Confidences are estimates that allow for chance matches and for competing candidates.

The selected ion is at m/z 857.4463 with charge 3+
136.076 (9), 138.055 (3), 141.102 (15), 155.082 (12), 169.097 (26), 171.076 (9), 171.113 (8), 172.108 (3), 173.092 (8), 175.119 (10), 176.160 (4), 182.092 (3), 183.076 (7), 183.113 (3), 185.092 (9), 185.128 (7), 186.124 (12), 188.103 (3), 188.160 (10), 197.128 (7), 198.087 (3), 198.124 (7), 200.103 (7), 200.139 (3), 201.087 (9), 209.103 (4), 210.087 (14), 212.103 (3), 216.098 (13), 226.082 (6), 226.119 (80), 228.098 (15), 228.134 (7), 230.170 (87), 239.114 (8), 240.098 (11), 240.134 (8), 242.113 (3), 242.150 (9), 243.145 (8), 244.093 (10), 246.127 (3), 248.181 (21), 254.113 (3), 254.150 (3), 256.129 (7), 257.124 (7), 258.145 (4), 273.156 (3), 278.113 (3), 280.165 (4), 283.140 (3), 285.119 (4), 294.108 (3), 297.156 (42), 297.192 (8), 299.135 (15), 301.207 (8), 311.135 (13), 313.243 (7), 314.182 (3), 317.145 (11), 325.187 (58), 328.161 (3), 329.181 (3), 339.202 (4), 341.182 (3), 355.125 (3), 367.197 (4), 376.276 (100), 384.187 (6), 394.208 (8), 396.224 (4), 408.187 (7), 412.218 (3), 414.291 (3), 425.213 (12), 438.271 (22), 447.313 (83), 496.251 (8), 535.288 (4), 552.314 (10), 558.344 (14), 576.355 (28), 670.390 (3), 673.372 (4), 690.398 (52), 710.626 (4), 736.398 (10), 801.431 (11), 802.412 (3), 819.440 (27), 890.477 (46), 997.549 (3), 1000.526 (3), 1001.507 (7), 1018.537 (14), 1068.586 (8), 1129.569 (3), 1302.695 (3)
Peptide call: LGSTAPQVLNTSSPAQQAENEAK[TMT6plex]
Confidence: good
Not ruled out: none in contention
Elemental formula: C105[13C]4H181N30[15N]O40; Precursor mass error: -0.6 ppm; Matched intensity: 56%; Bond coverage: 9 of 22; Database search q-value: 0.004; Protein: NSFL1 cofactor p47 (Nsfl1c, Q9CZ44); Protein positions: 260-282; Species: Mus musculus; Observed mass: 2569.317 Da; Order not fixed by the main ion series: L1-G2, T4-Q16
Annotation:
- 171.113: b2+
- 230.170: whole tag
- 240.134: b3-H2O+
- 256.129: internal SPA
- 258.145: b3+
- 280.165: y3-NH3++
- 297.156: internal APQ
- 317.145: internal GSTA
- 325.187: internal PQV
- 328.161: internal AQQ
- 329.181: internal LNT
- 341.182: b4-H2O+
- 376.276: y1+
- 384.187: internal SPAQ
- 396.224: internal APQV
- 412.218: b5-H2O+
- 425.213: internal PAQQ
- 438.271: internal PQVL
- 447.313: y2+
- 496.251: internal PAQQA
- 552.314: internal PQVLN
- 558.344: y3-H2O+
- 576.355: y3+
- 673.372: y4-NH3+
- 690.398: y4+
- 736.398: b8-H2O+
- 801.431: y5-H2O+
- 802.412: y5-NH3+
- 819.440: y5+
- 890.477: y6+
- 1000.526: y7-H2O+
- 1001.507: y7-NH3+
- 1018.537: y7+
- 1129.569: y8-NH3+

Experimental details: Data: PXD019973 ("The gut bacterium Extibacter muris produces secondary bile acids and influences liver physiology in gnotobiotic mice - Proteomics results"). The sample was prepared from Mus musculus. Sample conditions: material: liver. Protease used: trypsin. Data were collected on Q Exactive HF.